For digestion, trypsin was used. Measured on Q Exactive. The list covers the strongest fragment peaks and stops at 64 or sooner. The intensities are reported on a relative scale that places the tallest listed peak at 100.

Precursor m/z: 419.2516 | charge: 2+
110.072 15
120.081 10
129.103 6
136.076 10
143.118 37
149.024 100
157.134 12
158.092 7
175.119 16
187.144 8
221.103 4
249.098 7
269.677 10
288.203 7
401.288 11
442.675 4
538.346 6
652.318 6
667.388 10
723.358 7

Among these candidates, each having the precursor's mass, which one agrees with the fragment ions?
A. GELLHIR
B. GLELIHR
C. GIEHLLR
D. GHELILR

Answer C: GIEHLLR. Matched b and y ions per candidate: 4 for A, 4 for B, 6 for C and 3 for D.

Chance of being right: 0.99
Matched peaks: 110.07 H immonium; 143.12 a2; 158.09 y1-NH3; 175.12 y1; 269.68 y4²⁺; 288.20 y2; 401.29 y3; 538.35 y4; 667.39 y5